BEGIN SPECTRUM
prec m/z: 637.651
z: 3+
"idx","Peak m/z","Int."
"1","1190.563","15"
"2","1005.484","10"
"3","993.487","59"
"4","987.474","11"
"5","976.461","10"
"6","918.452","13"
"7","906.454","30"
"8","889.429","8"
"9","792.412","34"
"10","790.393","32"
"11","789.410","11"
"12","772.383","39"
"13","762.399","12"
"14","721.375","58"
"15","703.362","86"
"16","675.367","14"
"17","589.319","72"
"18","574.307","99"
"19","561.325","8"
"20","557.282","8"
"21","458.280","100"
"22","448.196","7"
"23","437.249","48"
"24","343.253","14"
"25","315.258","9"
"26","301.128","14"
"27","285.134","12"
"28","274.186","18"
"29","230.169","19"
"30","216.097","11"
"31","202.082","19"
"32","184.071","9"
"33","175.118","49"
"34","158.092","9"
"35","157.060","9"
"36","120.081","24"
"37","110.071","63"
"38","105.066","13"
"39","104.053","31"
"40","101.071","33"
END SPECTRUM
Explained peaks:
ion	m/z
immonium Q	101.071
immonium M	104.053
immonium H	110.071
immonium F	120.081
y1-NH3	158.092
y1	175.118
int NS-H2O	184.071
int NS	202.082
int SQ	216.097
intact tag	230.169
y2	274.186
int FH	285.134
int HY	301.128
a1	315.258
b1	343.253
y3	437.249
int FHY	448.196
b2	458.280
y4-NH3	557.282
a3	561.325
y4	574.307
b3	589.319
a4	675.367
b4	703.362
y5	721.375
a5	762.399
b5-H2O	772.383
b5	790.393
y6	792.412
y7-NH3	889.429
y7	906.454
b6	918.452
y8-NH3	976.461
b7-H2O	987.474
y8	993.487
b7	1005.484
b9	1190.563
Suggested sequence: [TMT6plex]-IDMNSQSNAFHYVR
ID confidence: 99%
Mods: a TMT 6/10/11-plex tag on the N-terminus
Monoisotopic mass: 1909.9308 Da
Intensity explained: 97%
Protein: Thrombospondin (M4LY86)
Location: 411-424
Species: Nematostella vectensis
Neutral mass: 1909.931 Da
Stretches of unproven order: none

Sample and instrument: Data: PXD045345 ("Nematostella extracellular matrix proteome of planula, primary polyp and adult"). Sample organism: Nematostella vectensis. The peptides come from proteins digested with trypsin. The data come from Q Exactive.